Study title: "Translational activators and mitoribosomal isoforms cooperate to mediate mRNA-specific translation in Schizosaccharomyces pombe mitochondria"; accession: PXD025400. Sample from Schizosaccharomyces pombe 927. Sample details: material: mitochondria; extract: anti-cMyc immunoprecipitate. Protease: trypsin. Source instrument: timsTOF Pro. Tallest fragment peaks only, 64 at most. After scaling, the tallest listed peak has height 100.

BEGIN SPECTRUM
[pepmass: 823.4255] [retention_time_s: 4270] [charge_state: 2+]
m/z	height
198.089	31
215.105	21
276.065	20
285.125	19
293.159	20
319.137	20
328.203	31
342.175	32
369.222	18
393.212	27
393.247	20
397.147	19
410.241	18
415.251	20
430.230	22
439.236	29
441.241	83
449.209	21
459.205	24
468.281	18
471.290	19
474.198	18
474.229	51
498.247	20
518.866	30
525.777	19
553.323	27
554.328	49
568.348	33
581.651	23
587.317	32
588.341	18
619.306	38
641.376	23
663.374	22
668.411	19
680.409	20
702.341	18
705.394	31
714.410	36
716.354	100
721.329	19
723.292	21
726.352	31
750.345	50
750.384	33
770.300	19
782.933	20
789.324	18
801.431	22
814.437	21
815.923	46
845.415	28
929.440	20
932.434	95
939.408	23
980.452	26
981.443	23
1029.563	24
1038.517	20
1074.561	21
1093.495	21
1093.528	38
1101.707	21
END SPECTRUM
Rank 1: VVSSLDLSEEISPDR
Reliability: 90%
Modified residues: none
Molecular formula: C69H116N18O28
Calculated monoisotopic mass: 1644.8206 Da
Explained intensity: 21%
Protein's organism: Schizosaccharomyces pombe
Observed mass: 1644.836 Da
Stretches of unproven order: V1-L7, S12-R15
Matched peaks:
- 468.281: b5-H2O
- 474.229: y4
- 587.317: y5
- 714.410: b7
- 716.354: y6
- 801.431: b8
- 845.415: y7
- 932.434: y8
Probable co-eluting peptide: VVNQLLTEMDGVNSK/2 at m/z 823.92, with b5 554.328, y6 619.306, y7 750.345, y10 1093.528